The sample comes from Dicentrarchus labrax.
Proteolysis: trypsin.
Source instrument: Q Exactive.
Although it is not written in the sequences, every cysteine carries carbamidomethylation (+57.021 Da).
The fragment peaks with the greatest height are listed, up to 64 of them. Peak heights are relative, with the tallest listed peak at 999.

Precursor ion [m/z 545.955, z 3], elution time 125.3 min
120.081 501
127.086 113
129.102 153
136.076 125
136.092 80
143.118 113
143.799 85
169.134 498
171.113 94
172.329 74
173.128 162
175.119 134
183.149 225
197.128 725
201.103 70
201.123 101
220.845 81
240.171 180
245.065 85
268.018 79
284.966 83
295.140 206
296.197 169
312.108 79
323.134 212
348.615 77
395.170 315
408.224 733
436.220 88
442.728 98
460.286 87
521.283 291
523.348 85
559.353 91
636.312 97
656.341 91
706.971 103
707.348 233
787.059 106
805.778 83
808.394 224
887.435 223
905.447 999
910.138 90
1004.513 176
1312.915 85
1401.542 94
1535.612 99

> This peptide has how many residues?
16 residues long.

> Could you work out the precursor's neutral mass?
Neutral mass: 1634.843 Da; formula: (m/z − 1.00728) × 3.

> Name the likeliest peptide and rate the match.
[Gln->pyro-Glu]-QGGPIPVVPTADFQAR
How sure: confident, 99%
Alternative assignments: none found

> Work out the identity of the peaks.
y_1 +R = 175.119, y_4 +FQA = 521.283, y_5 +D = 636.312, y_6 +A = 707.348, y_7 +T = 808.394, y_8 +P = 905.447, y_9 +V = 1004.513, b_4 = 323.134, b_5 +I = 436.220, y_8-H2O = 887.435, a_4 = 295.140, a_5 = 408.224, internal PVV = 296.197, imm F = 120.081